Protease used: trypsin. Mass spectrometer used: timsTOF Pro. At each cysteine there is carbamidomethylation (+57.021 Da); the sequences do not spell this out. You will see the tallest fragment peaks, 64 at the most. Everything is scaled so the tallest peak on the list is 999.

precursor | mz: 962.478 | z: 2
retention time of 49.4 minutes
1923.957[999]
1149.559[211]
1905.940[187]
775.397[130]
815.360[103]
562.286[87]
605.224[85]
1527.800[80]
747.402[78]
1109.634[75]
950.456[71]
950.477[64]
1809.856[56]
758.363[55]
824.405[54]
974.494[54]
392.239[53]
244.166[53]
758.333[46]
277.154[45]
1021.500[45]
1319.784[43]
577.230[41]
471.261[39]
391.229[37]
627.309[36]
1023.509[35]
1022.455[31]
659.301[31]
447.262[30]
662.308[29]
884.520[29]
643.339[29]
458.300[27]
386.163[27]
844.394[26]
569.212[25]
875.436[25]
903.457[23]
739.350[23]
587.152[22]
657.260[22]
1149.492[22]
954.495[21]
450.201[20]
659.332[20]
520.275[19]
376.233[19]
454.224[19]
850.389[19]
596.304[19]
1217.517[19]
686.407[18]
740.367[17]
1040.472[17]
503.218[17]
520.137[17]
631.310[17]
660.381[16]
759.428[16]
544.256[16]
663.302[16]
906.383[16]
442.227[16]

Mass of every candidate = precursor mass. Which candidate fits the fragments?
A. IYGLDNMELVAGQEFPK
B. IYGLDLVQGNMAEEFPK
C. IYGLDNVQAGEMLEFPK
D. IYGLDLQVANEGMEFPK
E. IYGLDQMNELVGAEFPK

(C)
The number of matched b and y ions is 8 for A, 9 for B, 14 for C, 9 for D and 9 for E.

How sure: 0.99
Annotated peaks: 244.166 = y2 | 391.229 = y3 | 520.275 = y4 | 950.456 = y8 | 1021.500 = y9 | 1149.559 = y10 | 739.350 = y13++ | 824.405 = y15++ | 277.154 = b2 | 447.262 = b4 | 562.286 = b5 | 775.397 = b7 | 903.457 = b8 | 974.494 = b9 | 875.436 = y7-H2O | 659.301 = b6-NH3 | 758.363 = b7-NH3 | 747.402 = a7 | 1923.957 = p | 386.163 = internal QAGE | 442.227 = internal LDNV | 503.218 = internal EMLE
Looks chimeric with: LDCDTPLPQPLDALTVR [z=2] - 605.224 = b5 | 815.360 = b7 | 884.520 = y8 | 1040.472 = b9 | 1109.634 = y10